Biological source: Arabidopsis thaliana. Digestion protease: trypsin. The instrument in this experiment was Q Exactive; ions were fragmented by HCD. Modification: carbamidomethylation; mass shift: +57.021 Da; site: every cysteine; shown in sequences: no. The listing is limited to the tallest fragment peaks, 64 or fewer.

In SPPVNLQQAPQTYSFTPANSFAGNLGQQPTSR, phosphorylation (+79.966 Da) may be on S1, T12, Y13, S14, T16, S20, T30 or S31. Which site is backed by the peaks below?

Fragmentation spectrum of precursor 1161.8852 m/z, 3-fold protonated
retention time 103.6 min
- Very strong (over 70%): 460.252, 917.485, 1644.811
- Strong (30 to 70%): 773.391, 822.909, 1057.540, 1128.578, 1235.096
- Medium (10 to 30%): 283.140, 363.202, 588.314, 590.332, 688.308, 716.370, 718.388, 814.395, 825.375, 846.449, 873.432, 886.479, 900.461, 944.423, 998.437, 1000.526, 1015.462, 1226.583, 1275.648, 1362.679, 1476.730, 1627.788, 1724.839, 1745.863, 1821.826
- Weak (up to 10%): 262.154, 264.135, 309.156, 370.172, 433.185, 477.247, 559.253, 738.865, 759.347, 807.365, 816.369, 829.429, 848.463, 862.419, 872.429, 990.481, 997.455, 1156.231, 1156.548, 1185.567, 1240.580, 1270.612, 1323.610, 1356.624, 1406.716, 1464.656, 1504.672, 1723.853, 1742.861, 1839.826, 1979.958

Modification at S1 explains b6 at 688.308, b9 at 1015.462 and y23^2 at 1235.096; modification at T12 does not. For b6 at 688.308, b9 at 1015.462 and y23^2 at 1235.096, S1 gives a match and placement on Y13 gives none. Putting the modification on S1 matches b6 at 688.308, b9 at 1015.462 and y23^2 at 1235.096; putting it on S14 does not. The site is S1: S(ph)PPVNLQQAPQTYSFTPANSFAGNLGQQPTSR.

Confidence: confident
Ions assigned: 460.252 is y4; 1644.811 is y16; 917.485 is b9-H3PO4; 822.909 is y16^2; 773.391 is y7; 1057.540 is y10; 1128.578 is y11; 1235.096 is y23^2; 1015.462 is b9; 588.314 is y5; 846.449 is b8-H3PO4; 1275.648 is y12; 886.479 is y8; 1362.679 is y13; 873.432 is y17^2; 718.388 is b7-H3PO4; 590.332 is b6-H3PO4; 1627.788 is y16-NH3; 1821.826 is b16-H2O; 1476.730 is y14; 814.395 is y16-NH3^2; 1745.863 is y17; 283.140 is int. PAN; 1000.526 is y9; 363.202 is y3; 688.308 is b6; 998.437 is b9-NH3; 1226.583 is y23-NH3^2; 716.370 is y6; 944.423 is b8; 1839.826 is b16; 1504.672 is b13; 1270.612 is y24^2; 264.135 is b3-H3PO4; 262.154 is y2; 477.247 is b5-H3PO4; 1406.716 is b13-H3PO4; 990.481 is y19^2; 370.172 is int. PANS; 1979.958 is y19; 1323.610 is b12-H2O; 816.369 is b7; 997.455 is b9-H2O; 1240.580 is b11; 738.865 is y14^2